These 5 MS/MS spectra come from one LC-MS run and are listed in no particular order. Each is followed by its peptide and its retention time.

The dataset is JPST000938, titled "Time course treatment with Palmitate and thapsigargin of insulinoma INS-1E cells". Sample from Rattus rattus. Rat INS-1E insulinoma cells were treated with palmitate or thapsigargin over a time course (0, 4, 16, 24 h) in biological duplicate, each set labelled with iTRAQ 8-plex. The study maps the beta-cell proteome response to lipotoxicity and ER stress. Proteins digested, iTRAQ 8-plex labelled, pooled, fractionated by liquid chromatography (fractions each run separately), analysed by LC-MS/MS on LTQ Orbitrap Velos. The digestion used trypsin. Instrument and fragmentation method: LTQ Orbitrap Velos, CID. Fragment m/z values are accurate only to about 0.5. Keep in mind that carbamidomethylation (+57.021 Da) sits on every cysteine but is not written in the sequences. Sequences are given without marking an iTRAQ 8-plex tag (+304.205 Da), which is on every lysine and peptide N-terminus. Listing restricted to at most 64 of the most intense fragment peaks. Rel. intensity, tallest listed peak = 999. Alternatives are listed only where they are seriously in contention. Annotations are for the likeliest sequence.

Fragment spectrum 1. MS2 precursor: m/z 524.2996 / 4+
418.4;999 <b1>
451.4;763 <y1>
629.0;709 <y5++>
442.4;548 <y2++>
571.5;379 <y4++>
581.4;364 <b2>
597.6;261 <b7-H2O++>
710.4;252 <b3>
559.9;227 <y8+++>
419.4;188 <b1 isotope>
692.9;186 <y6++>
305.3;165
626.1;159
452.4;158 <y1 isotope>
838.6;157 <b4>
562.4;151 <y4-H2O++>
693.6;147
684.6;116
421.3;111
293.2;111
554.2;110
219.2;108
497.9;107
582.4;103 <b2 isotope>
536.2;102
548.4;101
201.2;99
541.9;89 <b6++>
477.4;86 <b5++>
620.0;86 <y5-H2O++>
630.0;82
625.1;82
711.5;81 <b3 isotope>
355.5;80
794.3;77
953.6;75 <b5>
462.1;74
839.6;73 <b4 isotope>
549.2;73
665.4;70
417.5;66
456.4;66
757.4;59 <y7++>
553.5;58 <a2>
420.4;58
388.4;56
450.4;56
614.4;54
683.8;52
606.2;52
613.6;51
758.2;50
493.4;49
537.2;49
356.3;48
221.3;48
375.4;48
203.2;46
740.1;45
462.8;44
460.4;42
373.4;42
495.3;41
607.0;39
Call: IYEQDEEKK (prob. 99%)
RT: 24.9 min

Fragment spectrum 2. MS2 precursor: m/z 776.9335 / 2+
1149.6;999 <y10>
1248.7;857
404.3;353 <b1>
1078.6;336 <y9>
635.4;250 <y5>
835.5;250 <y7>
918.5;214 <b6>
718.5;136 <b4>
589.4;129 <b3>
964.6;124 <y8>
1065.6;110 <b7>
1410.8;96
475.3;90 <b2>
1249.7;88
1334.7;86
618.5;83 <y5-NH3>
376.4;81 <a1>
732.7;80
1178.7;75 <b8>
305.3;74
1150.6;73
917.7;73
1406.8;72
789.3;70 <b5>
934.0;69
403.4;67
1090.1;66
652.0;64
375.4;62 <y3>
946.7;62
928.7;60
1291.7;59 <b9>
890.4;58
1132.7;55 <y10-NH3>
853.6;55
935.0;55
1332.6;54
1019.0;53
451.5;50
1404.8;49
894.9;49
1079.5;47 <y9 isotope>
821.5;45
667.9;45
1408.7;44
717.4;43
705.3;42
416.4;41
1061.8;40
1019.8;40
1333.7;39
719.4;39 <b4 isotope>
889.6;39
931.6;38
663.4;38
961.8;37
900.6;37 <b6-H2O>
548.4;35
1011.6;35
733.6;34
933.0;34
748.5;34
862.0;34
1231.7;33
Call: VANEAEFILSR (prob. 99%)
RT: 54.5 min

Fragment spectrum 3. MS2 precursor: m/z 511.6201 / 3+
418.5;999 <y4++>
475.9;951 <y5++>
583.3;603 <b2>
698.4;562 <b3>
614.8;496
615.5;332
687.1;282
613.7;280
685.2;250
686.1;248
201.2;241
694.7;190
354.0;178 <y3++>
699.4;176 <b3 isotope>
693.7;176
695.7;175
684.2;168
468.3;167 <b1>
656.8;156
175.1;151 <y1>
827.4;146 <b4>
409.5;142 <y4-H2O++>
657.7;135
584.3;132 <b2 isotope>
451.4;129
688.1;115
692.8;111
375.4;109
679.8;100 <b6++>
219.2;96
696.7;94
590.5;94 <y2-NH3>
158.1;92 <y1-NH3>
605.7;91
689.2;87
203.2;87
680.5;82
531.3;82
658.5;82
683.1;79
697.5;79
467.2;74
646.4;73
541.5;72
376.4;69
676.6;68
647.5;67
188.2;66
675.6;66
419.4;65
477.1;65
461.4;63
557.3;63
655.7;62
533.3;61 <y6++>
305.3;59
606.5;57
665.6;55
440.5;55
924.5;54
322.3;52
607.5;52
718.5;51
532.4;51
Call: YDDEVKR (prob. 99%)
RT: 13.9 min

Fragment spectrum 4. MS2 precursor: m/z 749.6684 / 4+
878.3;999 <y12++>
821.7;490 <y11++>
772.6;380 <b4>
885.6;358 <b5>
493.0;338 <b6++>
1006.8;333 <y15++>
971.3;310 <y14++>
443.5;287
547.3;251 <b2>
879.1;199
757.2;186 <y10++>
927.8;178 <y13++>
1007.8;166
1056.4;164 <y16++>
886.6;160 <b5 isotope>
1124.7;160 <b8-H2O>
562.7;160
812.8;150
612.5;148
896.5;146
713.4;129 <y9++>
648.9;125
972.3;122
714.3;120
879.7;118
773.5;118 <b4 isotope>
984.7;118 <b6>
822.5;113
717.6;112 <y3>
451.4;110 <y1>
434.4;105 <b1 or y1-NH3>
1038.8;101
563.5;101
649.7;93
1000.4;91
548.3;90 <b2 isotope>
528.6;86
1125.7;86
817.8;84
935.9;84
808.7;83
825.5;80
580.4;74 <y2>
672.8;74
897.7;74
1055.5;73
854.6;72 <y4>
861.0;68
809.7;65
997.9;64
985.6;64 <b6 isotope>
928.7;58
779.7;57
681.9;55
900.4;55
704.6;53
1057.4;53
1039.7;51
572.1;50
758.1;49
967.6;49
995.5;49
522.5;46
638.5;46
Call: ELPQLVASVIESESEILHHEK (prob. 99%)
RT: 67.4 min

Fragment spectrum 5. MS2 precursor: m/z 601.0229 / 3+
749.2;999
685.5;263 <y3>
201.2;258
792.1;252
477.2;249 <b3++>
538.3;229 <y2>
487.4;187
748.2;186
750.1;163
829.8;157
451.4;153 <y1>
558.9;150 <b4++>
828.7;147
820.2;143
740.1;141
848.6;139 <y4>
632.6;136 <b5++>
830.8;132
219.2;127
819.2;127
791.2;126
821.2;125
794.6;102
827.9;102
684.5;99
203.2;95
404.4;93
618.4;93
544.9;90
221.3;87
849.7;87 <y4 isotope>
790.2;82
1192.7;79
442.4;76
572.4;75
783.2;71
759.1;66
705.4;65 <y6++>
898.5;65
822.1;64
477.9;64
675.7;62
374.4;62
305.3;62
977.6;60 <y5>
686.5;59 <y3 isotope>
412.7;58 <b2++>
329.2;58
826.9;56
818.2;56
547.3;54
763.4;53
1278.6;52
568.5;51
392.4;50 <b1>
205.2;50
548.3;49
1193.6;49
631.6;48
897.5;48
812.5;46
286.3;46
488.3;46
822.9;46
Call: SKEYFSK (prob. 99%)
RT: 29.3 min